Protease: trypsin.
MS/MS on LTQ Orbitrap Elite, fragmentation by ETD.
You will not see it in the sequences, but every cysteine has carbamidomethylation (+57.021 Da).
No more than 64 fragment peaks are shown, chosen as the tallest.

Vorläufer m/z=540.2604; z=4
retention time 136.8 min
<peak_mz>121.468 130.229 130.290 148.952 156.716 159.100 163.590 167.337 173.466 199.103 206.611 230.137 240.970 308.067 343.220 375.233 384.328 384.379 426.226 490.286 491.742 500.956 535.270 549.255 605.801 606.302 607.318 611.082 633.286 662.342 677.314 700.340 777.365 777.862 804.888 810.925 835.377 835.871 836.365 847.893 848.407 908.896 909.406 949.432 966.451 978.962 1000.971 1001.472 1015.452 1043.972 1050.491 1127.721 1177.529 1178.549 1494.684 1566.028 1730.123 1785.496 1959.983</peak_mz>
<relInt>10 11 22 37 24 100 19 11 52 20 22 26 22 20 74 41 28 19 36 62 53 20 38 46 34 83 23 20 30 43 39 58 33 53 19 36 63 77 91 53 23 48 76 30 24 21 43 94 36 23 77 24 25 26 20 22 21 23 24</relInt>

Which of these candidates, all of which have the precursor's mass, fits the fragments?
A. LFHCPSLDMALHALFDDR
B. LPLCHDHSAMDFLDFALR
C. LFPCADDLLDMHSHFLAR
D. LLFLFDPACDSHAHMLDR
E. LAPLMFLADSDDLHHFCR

Option C.

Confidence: 0.99
Marked peaks: 159.100 -> z1, 230.137 -> z2, 343.220 -> z3, 490.286 -> z4, 426.226 -> z7++, 491.742 -> z8++, 549.255 -> z9++, 605.801 -> z10++, 662.342 -> z11++, 777.365 -> z13++, 375.233 -> c3, 535.270 -> c4, 606.302 -> c5, 836.365 -> c7, 949.432 -> c8, 835.377 -> c14++, 908.896 -> c15++, 1000.971 -> c17++, 777.862 -> z13++ isotope, 1001.472 -> c17++ isotope